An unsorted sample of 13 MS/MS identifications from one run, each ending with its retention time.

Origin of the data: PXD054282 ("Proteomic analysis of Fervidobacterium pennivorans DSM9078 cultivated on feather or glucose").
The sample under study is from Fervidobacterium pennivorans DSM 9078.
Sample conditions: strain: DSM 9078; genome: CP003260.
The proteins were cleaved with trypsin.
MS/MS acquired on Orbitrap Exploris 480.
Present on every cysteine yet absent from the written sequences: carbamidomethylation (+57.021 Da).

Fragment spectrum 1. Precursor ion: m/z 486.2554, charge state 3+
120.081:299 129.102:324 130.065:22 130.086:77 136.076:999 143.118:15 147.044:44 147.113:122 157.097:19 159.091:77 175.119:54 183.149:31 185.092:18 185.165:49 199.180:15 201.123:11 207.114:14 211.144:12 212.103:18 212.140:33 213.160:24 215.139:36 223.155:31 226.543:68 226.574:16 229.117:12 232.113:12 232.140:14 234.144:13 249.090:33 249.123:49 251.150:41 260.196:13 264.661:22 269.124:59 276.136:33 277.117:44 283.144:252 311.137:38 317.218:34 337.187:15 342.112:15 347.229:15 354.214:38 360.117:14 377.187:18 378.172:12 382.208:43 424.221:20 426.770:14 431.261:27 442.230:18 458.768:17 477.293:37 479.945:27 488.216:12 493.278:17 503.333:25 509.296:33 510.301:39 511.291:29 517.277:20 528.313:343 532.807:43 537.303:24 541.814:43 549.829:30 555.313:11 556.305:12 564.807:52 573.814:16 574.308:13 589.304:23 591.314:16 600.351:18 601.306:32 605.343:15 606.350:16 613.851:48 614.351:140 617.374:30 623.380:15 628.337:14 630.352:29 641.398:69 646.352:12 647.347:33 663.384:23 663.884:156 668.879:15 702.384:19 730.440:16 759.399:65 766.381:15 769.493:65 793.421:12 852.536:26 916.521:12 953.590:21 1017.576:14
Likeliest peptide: YFETM(ox)KIPNGIK, 0.99
Ion assignments:
* 136.08 = Imm-Y
* 528.31 = y5+
* 129.10 = y1-H2O+
* 120.08 = Imm-F
* 283.14 = a2+
* 147.11 = y1+
* 130.09 = y1-NH3+
* 641.40 = y6+
* 769.49 = y7+
* 269.12 = int(PNG)
* 564.81 = y10-H2O++
* 249.12 = int(FE-CO)
* 277.12 = int(FE)
* 382.21 = int(IPNG)
* 541.81 = y10-CH4SO++
* 311.14 = b2+
* 477.29 = y9-CH4SO++
* 317.22 = y3+
* 276.14 = int(M(ox)K)
* 647.35 = y11++
* 509.30 = y9++
* 249.09 = int(TM(ox))
* 183.15 = int(IP-CO)
* 511.29 = y5-NH3+
* 431.26 = y4+
* 852.54 = y8-CH4SO+
* 264.66 = y5++
* 212.10 = int(PN)
* 377.19 = int(TM(ox)K)
* 458.77 = y8++
* 573.81 = y10++
* 1017.58 = y9+
* 426.77 = y8-CH4SO++
* 260.20 = y2+
* 916.52 = y8+
* 211.14 = int(IP)
Elution time: 43.1 minutes

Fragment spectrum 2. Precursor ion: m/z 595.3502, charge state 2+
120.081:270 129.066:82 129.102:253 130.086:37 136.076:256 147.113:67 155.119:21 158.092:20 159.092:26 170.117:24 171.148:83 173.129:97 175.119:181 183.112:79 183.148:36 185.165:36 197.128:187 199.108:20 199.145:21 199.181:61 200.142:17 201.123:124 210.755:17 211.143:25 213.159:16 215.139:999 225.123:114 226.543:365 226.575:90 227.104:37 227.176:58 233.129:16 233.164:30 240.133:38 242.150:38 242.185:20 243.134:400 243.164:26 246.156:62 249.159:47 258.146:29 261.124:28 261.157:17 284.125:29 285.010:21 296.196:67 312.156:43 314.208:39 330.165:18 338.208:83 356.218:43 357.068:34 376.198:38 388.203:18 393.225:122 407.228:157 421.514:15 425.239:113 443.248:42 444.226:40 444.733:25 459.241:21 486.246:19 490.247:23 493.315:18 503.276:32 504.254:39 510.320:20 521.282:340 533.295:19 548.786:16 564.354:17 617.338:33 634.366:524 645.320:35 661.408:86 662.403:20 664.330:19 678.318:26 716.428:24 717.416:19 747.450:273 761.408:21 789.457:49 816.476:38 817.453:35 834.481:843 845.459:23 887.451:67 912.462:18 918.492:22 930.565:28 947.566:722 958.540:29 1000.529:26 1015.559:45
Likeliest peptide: EILSLIQFAR, 0.99
Ion assignments:
* 215.14 = a2+
* 834.48 = y7+
* 947.57 = y8+
* 634.37 = y5+
* 243.13 = b2+
* 521.28 = y4+
* 747.45 = y6+
* 120.08 = Imm-F
* 175.12 = y1+
* 201.12 = int(LS)
* 393.23 = y3+
* 225.12 = b2-H2O+
* 425.24 = b4-H2O+
* 173.13 = int(LS-CO)
* 338.21 = b3-H2O+
* 183.11 = int(LS-H2O)
* 296.20 = int(ILS-H2O)
* 246.16 = y2+
* 199.18 = int(IL-CO)
* 227.18 = int(IL)
* 356.22 = b3+
* 443.25 = b4+
* 504.25 = y4-NH3+
* 314.21 = int(ILS)
* 376.20 = y3-NH3+
* 816.48 = y7-H2O+
* 242.15 = int(IQ)
* 817.45 = y7-NH3+
* 617.34 = y5-NH3+
* 158.09 = y1-NH3+
Elution time: 90.5 minutes

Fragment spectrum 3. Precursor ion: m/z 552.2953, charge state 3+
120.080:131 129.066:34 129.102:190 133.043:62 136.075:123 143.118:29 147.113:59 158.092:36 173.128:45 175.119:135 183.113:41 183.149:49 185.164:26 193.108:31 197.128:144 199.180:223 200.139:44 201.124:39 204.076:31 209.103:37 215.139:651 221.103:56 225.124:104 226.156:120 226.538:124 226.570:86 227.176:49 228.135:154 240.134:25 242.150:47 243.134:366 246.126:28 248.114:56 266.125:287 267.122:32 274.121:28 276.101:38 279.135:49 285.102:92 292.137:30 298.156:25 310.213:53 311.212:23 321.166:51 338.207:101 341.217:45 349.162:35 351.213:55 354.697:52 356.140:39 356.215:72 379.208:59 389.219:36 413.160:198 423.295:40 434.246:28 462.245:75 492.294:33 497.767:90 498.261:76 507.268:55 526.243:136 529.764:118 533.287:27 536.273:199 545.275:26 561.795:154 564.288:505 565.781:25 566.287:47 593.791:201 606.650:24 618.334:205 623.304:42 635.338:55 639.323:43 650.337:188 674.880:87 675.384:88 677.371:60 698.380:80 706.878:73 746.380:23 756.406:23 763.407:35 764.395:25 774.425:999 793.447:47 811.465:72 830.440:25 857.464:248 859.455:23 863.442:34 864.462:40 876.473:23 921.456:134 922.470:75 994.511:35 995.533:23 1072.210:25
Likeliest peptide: ELIIGAHM(ox)PIGGGFAR, 0.99
Ion assignments:
* 774.43 = y8+
* 215.14 = a2+
* 564.29 = y6+
* 243.13 = b2+
* 266.13 = int(GAH)
* 857.46 = y9-CH4SO+
* 199.18 = int(LI-CO)
* 618.33 = y13-CH4SO++
* 593.79 = y12++
* 413.16 = int(GAHM(ox))
* 650.34 = y13++
* 561.80 = y12-CH4SO++
* 228.14 = int(IGG)
* 175.12 = y1+
* 921.46 = y9+
* 120.08 = Imm-F
* 529.76 = y10++
* 225.12 = b2-H2O+
* 338.21 = b3-H2O+
* 285.10 = int(HM(ox))
* 497.77 = y10-CH4SO++
* 675.38 = y14-CH4SO++ 13C
* 674.88 = y14-CH4SO++
* 706.88 = y14++
* 356.22 = b3+
* 677.37 = y7+
* 379.21 = y8-NH3++
* 507.27 = y5+
* 227.18 = int(LI)
* 242.15 = int(IGA)
* 356.14 = int(AHM(ox))
* 209.10 = int(AH)
* 158.09 = y1-NH3+
* 763.41 = y15++
* 129.07 = int(GA)
* 863.44 = b8-H2O+
Elution time: 59.4 minutes

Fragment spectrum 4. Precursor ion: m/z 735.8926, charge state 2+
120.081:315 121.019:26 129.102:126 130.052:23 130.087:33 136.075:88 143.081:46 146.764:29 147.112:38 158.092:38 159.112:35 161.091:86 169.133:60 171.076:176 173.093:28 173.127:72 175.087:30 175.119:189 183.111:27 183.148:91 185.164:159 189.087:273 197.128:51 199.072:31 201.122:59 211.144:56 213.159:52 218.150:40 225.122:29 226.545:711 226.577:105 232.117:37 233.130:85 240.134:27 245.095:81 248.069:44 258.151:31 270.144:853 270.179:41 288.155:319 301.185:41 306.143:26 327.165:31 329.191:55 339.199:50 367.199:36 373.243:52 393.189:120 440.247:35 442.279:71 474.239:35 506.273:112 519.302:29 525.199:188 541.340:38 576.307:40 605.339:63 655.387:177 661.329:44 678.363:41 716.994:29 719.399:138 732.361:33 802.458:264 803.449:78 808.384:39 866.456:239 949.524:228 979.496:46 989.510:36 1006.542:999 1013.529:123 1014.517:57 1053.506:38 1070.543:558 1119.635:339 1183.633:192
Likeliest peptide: TSVIGFFNVIAM(ox)R, 0.99
Ion assignments:
* 1006.54 = y9-CH4SO+
* 270.14 = b3-H2O+
* 1070.54 = y9+
* 1119.64 = y10-CH4SO+
* 288.16 = b3+
* 120.08 = Imm-F
* 189.09 = b2+
* 802.46 = y7-CH4SO+
* 866.46 = b8+
* 949.52 = y8-CH4SO+
* 1183.63 = y10+
* 175.12 = y1+
* 655.39 = y6-CH4SO+
* 171.08 = b2-H2O+
* 185.16 = int(VI-CO)
* 719.40 = y6+
* 1013.53 = y8+
* 393.19 = y3+
* 506.27 = y4+
* 161.09 = a2+
* 442.28 = y4-CH4SO+
* 605.34 = b6+
* 329.19 = y3-CH4SO+
* 213.16 = int(VI)
* 270.18 = int(VIG)
* 158.09 = y1-NH3+
* 1053.51 = y9-NH3+
* 440.25 = b5-H2O+
Elution time: 97.1 minutes

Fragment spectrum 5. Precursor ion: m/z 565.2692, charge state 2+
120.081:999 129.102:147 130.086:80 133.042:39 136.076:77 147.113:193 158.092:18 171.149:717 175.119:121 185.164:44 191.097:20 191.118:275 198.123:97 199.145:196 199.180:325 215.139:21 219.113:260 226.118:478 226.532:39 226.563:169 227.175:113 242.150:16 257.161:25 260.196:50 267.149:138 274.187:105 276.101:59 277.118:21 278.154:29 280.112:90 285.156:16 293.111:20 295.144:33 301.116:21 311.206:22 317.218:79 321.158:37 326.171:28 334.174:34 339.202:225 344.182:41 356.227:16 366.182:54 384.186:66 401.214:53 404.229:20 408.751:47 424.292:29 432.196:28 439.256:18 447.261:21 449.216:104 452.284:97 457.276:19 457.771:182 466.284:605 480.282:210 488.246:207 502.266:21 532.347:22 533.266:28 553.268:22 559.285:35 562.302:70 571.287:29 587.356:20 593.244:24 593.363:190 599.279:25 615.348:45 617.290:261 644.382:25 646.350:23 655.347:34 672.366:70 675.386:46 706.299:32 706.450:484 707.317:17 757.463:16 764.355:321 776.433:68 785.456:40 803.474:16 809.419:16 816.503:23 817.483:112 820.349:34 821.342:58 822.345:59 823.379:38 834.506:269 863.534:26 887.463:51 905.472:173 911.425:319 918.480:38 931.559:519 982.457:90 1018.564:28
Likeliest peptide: FAFFESPER, 0.99
Ion assignments:
* 120.08 = Imm-F
* 764.36 = y6+
* 911.43 = y7+
* 191.12 = a2+
* 617.29 = y5+
* 219.11 = b2+
* 488.25 = y4+
* 175.12 = y1+
* 982.46 = y8+
* 384.19 = y3-NH3+
* 366.18 = b3+
* 401.21 = y3+
* 599.28 = y5-H2O+
* 158.09 = y1-NH3+
Likely also present: VVPQIIYGLK (2+, m/z 565.35): y1+ 147.11, b2+ 199.15, y2+ 260.20, y3+ 317.22, y4+ 480.28, y5+ 593.36, y6+ 706.45, y7+ 834.51, y8+ 931.56
Elution time: 70.8 minutes

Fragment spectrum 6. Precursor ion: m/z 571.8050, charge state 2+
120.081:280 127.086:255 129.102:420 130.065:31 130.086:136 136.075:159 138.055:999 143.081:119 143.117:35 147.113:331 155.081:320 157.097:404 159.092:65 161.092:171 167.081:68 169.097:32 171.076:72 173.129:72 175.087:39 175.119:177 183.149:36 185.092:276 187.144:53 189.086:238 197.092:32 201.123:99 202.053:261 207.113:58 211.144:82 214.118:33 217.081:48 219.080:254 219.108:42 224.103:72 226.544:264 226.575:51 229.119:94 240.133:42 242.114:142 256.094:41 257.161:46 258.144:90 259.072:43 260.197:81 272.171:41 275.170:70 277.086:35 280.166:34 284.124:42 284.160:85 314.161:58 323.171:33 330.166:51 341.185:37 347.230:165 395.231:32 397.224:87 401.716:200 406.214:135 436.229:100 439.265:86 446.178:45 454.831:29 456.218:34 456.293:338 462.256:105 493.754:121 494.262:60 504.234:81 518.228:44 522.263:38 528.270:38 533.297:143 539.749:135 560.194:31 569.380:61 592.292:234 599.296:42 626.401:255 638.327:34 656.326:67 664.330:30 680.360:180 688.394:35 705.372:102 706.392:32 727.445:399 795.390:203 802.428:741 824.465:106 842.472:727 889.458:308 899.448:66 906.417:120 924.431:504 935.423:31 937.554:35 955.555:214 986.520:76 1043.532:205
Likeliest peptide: VGPSPLWMQK, 0.99
Ion assignments:
* 802.43 = y6+
* 129.10 = a2+
* 157.10 = b2+
* 147.11 = y1+
* 889.46 = y7+
* 592.29 = y4+
* 1043.53 = y9+
* 401.72 = y6++
* 242.11 = int(GPS)
* 130.09 = y1-NH3+
* 406.21 = y3+
* 493.75 = y8++
* 705.37 = y5+
* 436.23 = y7-H2O++
* 258.14 = y2-NH3+
* 397.22 = int(PLW)
* 986.52 = y8+
* 224.10 = int(GPS-H2O)
* 275.17 = y2+
* 656.33 = int(PLWMQ)
* 159.09 = Imm-W
* 257.16 = y2-H2O+
* 522.26 = y9++
* 341.19 = b4+
* 323.17 = b4-H2O+
* 395.23 = int(PSPL)
Elution time: 60.0 minutes

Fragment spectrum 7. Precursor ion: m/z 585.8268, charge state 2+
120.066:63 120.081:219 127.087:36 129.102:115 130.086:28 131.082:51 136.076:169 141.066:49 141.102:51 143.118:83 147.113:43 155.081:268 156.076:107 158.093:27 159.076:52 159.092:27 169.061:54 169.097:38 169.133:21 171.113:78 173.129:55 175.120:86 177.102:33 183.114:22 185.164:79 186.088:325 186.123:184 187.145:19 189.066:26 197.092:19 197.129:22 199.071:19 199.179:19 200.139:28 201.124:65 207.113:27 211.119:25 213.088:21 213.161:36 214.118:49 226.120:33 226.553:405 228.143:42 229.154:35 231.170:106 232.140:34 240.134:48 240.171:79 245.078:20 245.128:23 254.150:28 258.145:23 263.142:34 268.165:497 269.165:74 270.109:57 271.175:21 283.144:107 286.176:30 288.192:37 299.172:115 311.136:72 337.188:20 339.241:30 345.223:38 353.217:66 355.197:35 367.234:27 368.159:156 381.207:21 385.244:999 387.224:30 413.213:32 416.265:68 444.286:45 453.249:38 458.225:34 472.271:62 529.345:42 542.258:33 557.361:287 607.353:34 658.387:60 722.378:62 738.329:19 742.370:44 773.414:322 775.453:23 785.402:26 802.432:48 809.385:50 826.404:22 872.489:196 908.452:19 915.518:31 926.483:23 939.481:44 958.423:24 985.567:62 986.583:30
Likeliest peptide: ANLVDEIGIAR, 0.99
Ion assignments:
* 186.09 = b2+
* 773.41 = y7+
* 872.49 = y8+
* 299.17 = b3+
* 175.12 = y1+
* 416.27 = y4+
* 985.57 = y9+
* 658.39 = y6+
* 169.06 = b2-NH3+
* 529.35 = y5+
* 158.09 = a2+
* 381.21 = b4-NH3+
* 271.18 = a3+
Elution time: 68.3 minutes

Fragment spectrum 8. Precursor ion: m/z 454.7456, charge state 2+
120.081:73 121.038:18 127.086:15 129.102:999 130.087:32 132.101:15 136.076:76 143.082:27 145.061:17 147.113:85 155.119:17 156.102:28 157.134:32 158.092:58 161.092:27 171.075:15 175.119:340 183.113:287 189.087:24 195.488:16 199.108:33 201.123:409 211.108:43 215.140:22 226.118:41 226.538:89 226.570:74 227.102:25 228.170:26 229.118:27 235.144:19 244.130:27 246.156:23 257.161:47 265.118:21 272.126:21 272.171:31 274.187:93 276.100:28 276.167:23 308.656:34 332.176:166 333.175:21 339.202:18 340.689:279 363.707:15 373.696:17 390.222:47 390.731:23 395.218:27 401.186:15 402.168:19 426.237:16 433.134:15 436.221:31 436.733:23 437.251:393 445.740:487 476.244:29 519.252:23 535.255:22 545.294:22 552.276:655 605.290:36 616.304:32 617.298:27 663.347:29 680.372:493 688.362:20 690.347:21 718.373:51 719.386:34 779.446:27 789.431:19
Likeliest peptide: EVKDYVR, 0.99
Ion assignments:
* 552.28 = y4+
* 680.37 = y5+
* 445.74 = precursor-H2O++
* 201.12 = a2+
* 437.25 = y3+
* 175.12 = y1+
* 340.69 = y5++
* 332.18 = y5-NH3++
* 274.19 = y2+
* 136.08 = Imm-Y
* 158.09 = y1-NH3+
* 257.16 = y2-NH3+
* 390.22 = y6++
* 211.11 = b2-H2O+
* 663.35 = y5-NH3+
* 617.30 = b5-H2O+
* 229.12 = b2+
* 244.13 = int(KD)
* 779.45 = y6+
* 228.17 = int(VK)
* 535.26 = y4-NH3+
* 339.20 = b3-H2O+
Elution time: 17.2 minutes

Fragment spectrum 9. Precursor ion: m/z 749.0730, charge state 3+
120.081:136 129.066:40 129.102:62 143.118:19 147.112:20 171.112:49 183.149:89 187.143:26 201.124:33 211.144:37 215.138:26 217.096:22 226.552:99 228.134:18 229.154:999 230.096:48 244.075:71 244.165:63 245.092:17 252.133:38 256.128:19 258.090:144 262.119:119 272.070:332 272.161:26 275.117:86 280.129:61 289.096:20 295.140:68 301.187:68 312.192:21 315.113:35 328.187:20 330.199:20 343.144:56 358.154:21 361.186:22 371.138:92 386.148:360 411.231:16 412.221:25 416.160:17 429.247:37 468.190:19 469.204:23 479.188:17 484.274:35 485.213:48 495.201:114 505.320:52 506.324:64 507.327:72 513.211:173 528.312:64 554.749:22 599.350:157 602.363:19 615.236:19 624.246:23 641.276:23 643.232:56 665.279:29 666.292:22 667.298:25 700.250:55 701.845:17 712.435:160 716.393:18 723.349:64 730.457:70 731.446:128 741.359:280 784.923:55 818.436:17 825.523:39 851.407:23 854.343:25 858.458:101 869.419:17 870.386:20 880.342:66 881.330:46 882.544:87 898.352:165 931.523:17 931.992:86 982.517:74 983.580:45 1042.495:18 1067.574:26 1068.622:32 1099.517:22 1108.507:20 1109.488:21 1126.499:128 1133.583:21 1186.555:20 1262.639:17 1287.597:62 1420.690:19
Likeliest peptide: FNVTLKDISDETGLIAVQGPK, 0.99
Ion assignments:
* 712.44 = y7+
* 599.35 = y6+
* 120.08 = Imm-F
* 262.12 = b2+
* 882.54 = y9+
* 301.19 = y3+
* 528.31 = y5+
* 244.17 = y2+
* 129.10 = y1-H2O+
* 983.58 = y10+
* 825.52 = y8+
* 429.25 = y4+
* 412.22 = y4-NH3+
* 361.19 = b3+
* 1133.58 = b10+
* 147.11 = y1+
* 1420.69 = b13+
* 818.44 = b7+
* 1262.64 = b11+
* 245.09 = b2-NH3+
* 701.85 = b13-H2O++
* 931.52 = b8+
* 411.23 = y4-H2O+
Elution time: 85.2 minutes

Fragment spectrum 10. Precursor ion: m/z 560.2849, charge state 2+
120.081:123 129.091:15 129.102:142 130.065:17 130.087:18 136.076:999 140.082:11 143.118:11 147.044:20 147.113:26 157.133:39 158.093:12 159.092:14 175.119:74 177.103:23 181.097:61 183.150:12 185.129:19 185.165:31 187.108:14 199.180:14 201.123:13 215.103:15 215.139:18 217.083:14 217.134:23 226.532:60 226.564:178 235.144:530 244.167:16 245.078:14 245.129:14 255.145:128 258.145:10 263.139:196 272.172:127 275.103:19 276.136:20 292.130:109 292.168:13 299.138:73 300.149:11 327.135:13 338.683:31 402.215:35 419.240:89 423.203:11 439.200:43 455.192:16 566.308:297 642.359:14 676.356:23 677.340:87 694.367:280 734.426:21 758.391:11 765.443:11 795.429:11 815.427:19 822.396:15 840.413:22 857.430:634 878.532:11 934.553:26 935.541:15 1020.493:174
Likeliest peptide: VYYQFFPR, 0.99
Ion assignments:
* 136.08 = Imm-Y
* 857.43 = y6+
* 235.14 = a2+
* 566.31 = y4+
* 694.37 = y5+
* 263.14 = b2+
* 1020.49 = y7+
* 255.15 = y2-NH3+
* 272.17 = y2+
* 120.08 = Imm-F
* 292.13 = int(YQ)
* 419.24 = y3+
* 677.34 = y5-NH3+
* 175.12 = y1+
* 299.14 = int(YY-CO)
* 439.20 = int(YQF)
* 402.22 = y3-NH3+
* 276.14 = int(QF)
* 455.19 = int(YYQ)
* 245.13 = b2-H2O+
* 327.14 = int(YY)
* 158.09 = y1-NH3+
* 423.20 = int(QFF)
Elution time: 70.3 minutes

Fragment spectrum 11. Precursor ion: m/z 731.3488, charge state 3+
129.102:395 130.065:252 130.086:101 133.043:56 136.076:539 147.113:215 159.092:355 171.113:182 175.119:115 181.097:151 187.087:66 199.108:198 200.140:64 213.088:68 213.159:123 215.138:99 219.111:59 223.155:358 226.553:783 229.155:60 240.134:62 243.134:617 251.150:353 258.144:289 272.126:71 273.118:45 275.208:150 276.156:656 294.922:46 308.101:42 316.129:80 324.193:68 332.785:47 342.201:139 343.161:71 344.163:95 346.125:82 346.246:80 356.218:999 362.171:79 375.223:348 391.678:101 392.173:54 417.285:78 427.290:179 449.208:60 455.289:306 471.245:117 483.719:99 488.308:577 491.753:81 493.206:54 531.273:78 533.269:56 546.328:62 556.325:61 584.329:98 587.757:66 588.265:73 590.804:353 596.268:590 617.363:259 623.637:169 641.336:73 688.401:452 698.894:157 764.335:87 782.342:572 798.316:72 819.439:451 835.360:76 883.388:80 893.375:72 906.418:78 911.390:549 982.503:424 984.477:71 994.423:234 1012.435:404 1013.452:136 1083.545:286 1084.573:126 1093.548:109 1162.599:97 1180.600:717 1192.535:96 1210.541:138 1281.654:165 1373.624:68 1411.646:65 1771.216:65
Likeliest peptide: HISEEWETPTYMAAEAAKK, 0.99
Ion assignments:
* 1180.60 = y11+
* 596.27 = b5+
* 782.34 = b6+
* 911.39 = b7+
* 136.08 = Imm-Y
* 688.40 = y7+
* 819.44 = y8+
* 982.50 = y9+
* 1012.44 = b8+
* 129.10 = y1-H2O+
* 223.16 = a2+
* 159.09 = Imm-W
* 590.80 = y11++
* 251.15 = b2+
* 1083.55 = y10+
* 617.36 = y6+
* 994.42 = b8-H2O+
* 147.11 = y1+
* 199.11 = int(TP)
* 171.11 = int(TP-CO)
* 1281.65 = y12+
* 181.10 = int(TP-H2O)
* 275.21 = y2+
* 1210.54 = b10+
* 391.68 = b6++
* 130.09 = y1-NH3+
* 1162.60 = y11-H2O+
* 1192.54 = b10-H2O+
* 344.16 = int(PTY-H2O)
* 764.34 = b6-H2O+
* 346.13 = int(SEE)
* 491.75 = y9++
* 346.25 = y3+
* 316.13 = int(EW)
* 362.17 = int(PTY)
* 417.29 = y4+
* 641.34 = y12++
* 893.38 = b7-H2O+
* 343.16 = int(AAEA)
* 272.13 = int(AAE)
* 200.14 = int(AK)
* 546.33 = y5+
* 449.21 = b4-H2O+
* 533.27 = y10-H2O++
Elution time: 53.0 minutes

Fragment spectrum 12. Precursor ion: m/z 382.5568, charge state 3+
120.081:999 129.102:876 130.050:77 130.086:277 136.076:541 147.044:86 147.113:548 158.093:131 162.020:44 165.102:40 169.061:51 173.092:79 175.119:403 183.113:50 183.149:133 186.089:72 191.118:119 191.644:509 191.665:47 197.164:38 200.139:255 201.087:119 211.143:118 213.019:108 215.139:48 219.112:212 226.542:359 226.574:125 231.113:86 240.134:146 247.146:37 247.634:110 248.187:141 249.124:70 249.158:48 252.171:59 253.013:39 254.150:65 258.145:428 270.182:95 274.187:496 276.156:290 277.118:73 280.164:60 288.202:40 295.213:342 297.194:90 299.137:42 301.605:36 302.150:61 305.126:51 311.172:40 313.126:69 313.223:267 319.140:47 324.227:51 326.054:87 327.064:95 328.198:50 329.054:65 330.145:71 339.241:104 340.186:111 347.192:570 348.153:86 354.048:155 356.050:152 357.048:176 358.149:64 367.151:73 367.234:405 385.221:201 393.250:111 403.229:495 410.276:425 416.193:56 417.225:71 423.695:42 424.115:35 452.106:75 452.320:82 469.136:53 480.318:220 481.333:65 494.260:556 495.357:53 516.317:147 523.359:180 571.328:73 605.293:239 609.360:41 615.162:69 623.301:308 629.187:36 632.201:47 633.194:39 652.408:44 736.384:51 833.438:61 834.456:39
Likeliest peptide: AKLPLEFAEK, 0.99
Ion assignments:
* 120.08 = Imm-F
* 129.10 = y1-H2O+
* 347.19 = y3+
* 494.26 = y4+
* 147.11 = y1+
* 258.15 = y2-H2O+
* 410.28 = b4+
* 295.21 = b3-H2O+
* 623.30 = y5+
* 276.16 = y2+
* 130.09 = y1-NH3+
* 313.22 = b3+
* 200.14 = b2+
* 605.29 = y5-H2O+
* 523.36 = b5+
* 393.25 = b4-NH3+
* 340.19 = int(PLE)
* 247.63 = y4++
* 339.24 = int(KLP)
* 348.15 = int(EFA)
* 452.32 = int(KLPL)
* 330.15 = int(EFA-H2O)
* 417.23 = y7++
* 833.44 = y7+
* 324.23 = int(LPL)
* 736.38 = y6+
* 183.11 = b2-NH3+
* 652.41 = b6+
Elution time: 49.0 minutes

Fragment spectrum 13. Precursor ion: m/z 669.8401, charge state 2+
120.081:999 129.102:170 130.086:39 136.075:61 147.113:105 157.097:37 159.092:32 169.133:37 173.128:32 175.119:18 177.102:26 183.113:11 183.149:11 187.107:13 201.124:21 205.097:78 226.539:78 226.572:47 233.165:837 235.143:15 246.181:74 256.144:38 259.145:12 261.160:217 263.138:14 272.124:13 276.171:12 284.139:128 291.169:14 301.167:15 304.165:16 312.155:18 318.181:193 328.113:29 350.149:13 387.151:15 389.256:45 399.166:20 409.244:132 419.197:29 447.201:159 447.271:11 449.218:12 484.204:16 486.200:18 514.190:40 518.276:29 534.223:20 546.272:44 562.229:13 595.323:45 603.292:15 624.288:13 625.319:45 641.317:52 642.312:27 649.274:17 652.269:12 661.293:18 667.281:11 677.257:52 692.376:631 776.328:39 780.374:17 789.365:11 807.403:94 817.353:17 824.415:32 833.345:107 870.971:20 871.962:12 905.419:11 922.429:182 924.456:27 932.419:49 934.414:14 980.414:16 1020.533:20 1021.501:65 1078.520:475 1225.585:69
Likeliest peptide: LFGVDDPWYVK, 0.99
Ion assignments:
* 120.08 = Imm-F
* 233.17 = a2+
* 692.38 = y5+
* 1078.52 = y9+
* 261.16 = b2+
* 318.18 = b3+
* 922.43 = y7+
* 129.10 = y1-H2O+
* 447.20 = int(PWY)
* 409.24 = y3+
* 284.14 = int(PW)
* 147.11 = y1+
* 807.40 = y6+
* 205.10 = int(FG)
* 246.18 = y2+
* 1225.59 = y10+
* 1021.50 = y8+
* 136.08 = Imm-Y
* 595.32 = y4+
* 546.27 = int(PWYV)
* 514.19 = int(DDPW)
* 130.09 = y1-NH3+
* 256.14 = int(PW-CO)
* 157.10 = int(GV)
* 159.09 = Imm-W
* 328.11 = int(DDP)
* 177.10 = int(FG-CO)
* 399.17 = int(DPW)
* 304.17 = int(FGV)
* 235.14 = int(YV-CO)
* 387.15 = int(GVDD)
* 263.14 = int(YV)
* 350.15 = int(WY)
* 272.12 = int(GVD)
* 562.23 = int(DPWY)
* 449.22 = int(WYV)
Elution time: 88.7 minutes